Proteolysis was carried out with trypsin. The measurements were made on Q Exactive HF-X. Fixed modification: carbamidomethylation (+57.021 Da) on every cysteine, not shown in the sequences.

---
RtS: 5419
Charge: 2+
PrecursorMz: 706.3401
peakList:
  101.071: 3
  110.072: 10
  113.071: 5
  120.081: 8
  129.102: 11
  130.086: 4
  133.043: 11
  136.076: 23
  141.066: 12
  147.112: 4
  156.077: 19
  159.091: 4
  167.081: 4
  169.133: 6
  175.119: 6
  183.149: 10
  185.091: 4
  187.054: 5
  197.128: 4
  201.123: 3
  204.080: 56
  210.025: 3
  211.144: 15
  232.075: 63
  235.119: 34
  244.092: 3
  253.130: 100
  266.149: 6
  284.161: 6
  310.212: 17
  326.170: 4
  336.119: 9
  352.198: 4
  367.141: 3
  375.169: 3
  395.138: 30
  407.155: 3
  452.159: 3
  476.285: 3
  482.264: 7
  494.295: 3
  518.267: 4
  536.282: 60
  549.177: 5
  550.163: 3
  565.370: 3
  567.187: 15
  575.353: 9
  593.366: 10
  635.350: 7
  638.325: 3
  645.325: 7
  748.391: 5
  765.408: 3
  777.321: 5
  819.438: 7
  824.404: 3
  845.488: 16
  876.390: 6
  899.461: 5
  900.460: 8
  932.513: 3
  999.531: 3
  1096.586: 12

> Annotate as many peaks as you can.
110.07 is Imm-H, 133.04 is a1, 136.08 is Imm-Y, 156.08 is y1, 167.08 is internal PS-18, 169.13 is internal VP-28, 183.15 is internal PI-28, 185.09 is internal PS, 197.13 is internal VP, 204.08 is a2, 211.14 is internal PI, 232.08 is b2, 235.12 is y2-18, 253.13 is y2, 266.15 is internal VPS-18, 284.16 is internal VPS, 310.21 is internal PIV, 326.17 is internal DPI, 336.12 is internal YGD, 352.20 is y3, 367.14 is a3, 395.14 is b3, 407.16 is internal AYGD, 452.16 is b4, 494.30 is internal PIVPS, 518.27 is y5-18, 536.28 is y5, 549.18 is b5-18, 567.19 is b5, 593.37 is internal PIVPSV, 635.35 is y6, 777.32 is b7, 845.49 is y8, 876.39 is b8, 999.53 is y10-18

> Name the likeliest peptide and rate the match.
1. CAYGDPIVPSVPH [0.99]

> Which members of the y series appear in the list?
y1, y2, y3, y5, y6 and y8.